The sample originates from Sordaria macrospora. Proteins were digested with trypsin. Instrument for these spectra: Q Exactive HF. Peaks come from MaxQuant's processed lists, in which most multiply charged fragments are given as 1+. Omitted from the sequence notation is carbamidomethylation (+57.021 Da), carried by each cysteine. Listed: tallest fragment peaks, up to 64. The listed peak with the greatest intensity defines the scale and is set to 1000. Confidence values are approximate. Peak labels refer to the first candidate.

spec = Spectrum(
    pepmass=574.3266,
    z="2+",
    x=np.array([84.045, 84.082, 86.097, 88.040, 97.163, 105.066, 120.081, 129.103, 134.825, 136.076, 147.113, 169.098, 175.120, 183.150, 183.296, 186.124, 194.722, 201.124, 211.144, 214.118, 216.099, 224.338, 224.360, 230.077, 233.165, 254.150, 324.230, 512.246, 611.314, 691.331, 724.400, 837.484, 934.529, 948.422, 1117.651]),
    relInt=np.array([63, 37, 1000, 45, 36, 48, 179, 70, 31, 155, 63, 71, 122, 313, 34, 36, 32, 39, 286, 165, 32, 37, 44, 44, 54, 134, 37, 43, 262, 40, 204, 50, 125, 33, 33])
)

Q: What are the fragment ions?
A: 86.10 = immonium L/I; 136.08 = immonium Y; 175.12 = y1; 183.15 = internal PL-CO; 186.12 = a2; 211.14 = internal PL; 214.12 = b2; 324.23 = internal PLI; 512.25 = y4; 611.31 = y5; 724.40 = y6; 837.48 = y7; 934.53 = y8

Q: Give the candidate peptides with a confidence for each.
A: VNPLIVYSSR
Reliability: near certain, 99%

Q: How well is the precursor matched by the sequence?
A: The calculated value is m/z 574.3271, and the resulting error is -0.9 ppm.

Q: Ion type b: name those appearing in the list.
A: b2.

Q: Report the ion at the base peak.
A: The peak at m/z 86.097 comes from immonium L/I, that is, the immonium ion of leucine or isoleucine.

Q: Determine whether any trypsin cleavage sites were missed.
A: No missed cleavages.